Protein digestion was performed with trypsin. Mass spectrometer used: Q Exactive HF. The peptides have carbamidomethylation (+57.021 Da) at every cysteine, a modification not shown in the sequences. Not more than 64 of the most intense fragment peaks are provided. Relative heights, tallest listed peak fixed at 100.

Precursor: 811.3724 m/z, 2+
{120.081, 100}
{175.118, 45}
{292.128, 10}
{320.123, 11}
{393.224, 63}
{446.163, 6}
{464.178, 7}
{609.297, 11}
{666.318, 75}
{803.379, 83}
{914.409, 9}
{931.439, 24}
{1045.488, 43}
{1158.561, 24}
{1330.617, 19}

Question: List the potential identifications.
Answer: SGFGDLNQHGTDAFR (near certain)

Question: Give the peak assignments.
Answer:
  120.081 immonium F
  175.118 y(1)+
  292.128 b(3)+
  320.123 internal-FGD
  393.224 y(3)+
  446.163 b(5)-H2O+
  464.178 b(5)+
  609.297 y(5)+
  666.318 y(6)+
  803.379 y(7)+
  914.409 y(8)-NH3+
  931.439 y(8)+
  1045.488 y(9)+
  1158.561 y(10)+
  1330.617 y(12)+

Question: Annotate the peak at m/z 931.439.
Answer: Ion: y(8)+. m/z: 931.439. Corresponds to the last 8 residues (QHGTDAFR), charge 1+.